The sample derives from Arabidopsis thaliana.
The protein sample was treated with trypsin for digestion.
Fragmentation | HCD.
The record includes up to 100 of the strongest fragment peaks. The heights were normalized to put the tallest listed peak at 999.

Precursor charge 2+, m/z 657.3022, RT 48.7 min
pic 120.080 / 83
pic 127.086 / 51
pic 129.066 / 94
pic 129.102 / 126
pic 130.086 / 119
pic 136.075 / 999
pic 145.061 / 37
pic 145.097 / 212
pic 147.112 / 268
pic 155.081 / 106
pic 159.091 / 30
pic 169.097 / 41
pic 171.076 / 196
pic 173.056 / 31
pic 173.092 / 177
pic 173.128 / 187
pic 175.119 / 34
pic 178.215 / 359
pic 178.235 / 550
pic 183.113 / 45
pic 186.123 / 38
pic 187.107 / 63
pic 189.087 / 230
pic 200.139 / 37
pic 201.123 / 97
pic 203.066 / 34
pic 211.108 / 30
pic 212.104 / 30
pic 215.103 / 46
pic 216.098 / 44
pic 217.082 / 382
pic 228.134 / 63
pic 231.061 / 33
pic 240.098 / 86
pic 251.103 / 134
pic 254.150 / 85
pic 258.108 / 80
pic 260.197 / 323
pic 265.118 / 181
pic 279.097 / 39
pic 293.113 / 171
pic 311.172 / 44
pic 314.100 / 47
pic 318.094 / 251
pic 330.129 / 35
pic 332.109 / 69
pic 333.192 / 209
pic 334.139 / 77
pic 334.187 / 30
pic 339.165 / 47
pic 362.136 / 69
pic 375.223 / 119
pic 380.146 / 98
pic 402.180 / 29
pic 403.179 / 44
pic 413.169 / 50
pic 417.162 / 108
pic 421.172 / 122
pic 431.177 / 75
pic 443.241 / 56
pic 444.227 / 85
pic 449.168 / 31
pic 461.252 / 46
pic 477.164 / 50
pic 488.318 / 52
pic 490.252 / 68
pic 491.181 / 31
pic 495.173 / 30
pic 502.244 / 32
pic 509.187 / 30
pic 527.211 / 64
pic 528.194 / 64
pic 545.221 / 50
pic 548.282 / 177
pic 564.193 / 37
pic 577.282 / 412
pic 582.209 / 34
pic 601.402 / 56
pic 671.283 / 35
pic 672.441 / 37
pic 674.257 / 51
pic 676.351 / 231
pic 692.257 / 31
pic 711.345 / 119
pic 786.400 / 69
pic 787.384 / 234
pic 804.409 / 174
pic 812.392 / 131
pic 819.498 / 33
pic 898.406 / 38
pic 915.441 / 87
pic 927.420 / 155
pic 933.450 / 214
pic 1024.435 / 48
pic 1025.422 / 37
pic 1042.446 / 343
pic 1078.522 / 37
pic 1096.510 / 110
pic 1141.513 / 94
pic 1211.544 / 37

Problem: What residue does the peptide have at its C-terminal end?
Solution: Lysine [K].

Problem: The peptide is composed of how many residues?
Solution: A total of 11 residues.

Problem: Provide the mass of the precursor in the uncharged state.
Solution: Taking the proton mass 1.00728 off the m/z and then multiplying by 2 gives 1312.590 Da.

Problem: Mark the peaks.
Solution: 147.11 = y1 | 333.19 = y2 | 461.25 = y3 | 548.28 = y4 | 711.35 = y5 | 812.39 = y6 | 927.42 = y7 | 1042.45 = y8 | 1141.51 = y9 | 173.09 = b2 | 129.10 = y1-H2O | 130.09 = y1-NH3 | 443.24 = y3-H2O | 444.23 = y3-NH3 | 1024.44 = y8-H2O | 1025.42 = y8-NH3 | 155.08 = b2-H2O | 254.15 = b3-H2O | 145.10 = a2 | 314.10 = int. DDT-H2O | 330.13 = int. VDD | 332.11 = int. DDT | 431.18 = int. TVDD | 495.17 = int. DDTY | 136.08 = imm(Y) | 159.09 = imm(W)

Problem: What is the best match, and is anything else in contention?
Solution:
  ATVDDTYSQWK (0.99)
Likely also present: TDYEQVSDDIK, 2+, precursor 656.80. Ions: 217.08 = b2 | 260.20 = y2 | 375.22 = y3 | 380.15 = b3 | 490.25 = y4 | 509.19 = b4 | 577.28 = y5 | 676.35 = y6 | 804.41 = y7 | 933.45 = y8 | 1096.51 = y9 | 1211.54 = y10